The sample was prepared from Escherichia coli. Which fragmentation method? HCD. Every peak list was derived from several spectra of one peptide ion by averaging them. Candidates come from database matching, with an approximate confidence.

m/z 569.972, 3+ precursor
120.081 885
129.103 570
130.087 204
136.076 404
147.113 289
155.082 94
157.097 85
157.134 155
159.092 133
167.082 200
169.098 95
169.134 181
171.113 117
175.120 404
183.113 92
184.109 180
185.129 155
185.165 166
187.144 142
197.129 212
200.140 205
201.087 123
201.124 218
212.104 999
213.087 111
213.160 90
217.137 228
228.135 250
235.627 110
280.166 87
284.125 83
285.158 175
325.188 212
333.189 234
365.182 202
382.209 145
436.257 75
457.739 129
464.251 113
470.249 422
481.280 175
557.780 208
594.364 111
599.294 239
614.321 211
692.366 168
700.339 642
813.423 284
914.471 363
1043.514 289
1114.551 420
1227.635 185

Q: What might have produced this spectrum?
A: PNLGVIAETLTEHGTR
Certainty: 99%

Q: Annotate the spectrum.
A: internal GV-CO 129.103, internal GV 157.097, internal IA-CO 157.134, internal LG 171.113, y1+ 175.120, a2+ 184.109, internal IA 185.129, internal VI-CO 185.165, internal NL-CO 200.140, internal AE 201.087, b2+ 212.104, internal VI 213.160, internal NL 228.135, y4++ 235.627, internal NLG 285.158, b3+ 325.188, y3+ 333.189, b4-NH3+ 365.182, b4+ 382.209, y8++ 457.739, b5-NH3+ 464.251, y4+ 470.249, b5+ 481.280, y10++ 557.780, b6+ 594.364, y5+ 599.294, y11++ 614.321, y13++ 692.366, y6+ 700.339, y7+ 813.423, y8+ 914.471, y9+ 1043.514, y10+ 1114.551, y11+ 1227.635

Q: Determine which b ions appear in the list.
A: b2, b3, b4, b5 and b6.

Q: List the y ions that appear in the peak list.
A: y1, y3, y4, y5, y6, y7, y8, y9, y10, y11 and y13.

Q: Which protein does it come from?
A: Glutathione synthetase (gshB, P04425), residues 178 to 193.